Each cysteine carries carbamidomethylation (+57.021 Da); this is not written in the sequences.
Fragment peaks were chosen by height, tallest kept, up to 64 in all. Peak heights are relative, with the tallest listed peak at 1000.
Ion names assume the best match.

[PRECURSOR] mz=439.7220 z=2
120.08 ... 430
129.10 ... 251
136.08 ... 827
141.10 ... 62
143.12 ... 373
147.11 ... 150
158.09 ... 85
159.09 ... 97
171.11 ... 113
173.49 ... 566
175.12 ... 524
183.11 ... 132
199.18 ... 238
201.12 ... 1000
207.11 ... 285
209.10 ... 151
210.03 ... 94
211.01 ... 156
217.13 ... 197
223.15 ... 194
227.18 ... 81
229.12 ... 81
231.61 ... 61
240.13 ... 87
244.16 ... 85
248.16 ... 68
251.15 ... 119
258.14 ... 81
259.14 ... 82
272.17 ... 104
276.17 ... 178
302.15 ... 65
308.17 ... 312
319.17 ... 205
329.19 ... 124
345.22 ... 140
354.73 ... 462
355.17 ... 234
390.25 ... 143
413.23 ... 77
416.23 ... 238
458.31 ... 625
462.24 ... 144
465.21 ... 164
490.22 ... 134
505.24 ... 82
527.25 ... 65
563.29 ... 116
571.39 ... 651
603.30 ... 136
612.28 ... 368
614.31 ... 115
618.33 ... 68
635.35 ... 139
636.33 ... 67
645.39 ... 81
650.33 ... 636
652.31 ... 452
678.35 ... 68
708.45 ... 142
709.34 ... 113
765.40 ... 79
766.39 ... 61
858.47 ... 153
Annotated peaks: 175.12 y1, 276.17 y2, 462.24 y3, 563.29 y4, 650.33 y5, 229.12 b2, 158.09 y1-NH3, 259.14 y2-NH3, 201.12 a2, 159.09 immonium W
Suggested sequence: DLSTWTR (secure)
Modified residues: none; Formula: C38H59N11O13; Theoretical neutral mass: 877.4294 Da; Precursor mass error: +0.1 ppm; Intensity explained: 22%; Backbone bonds with an ion: 5 of 6; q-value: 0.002; Species: Mus musculus; Precursor neutral mass: 877.429 Da

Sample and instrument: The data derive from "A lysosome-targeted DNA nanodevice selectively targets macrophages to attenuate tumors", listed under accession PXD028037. Sample: Mus musculus. Protease: trypsin. Spectra were acquired by HCD fragmentation; the instrument was Orbitrap Fusion Lumos.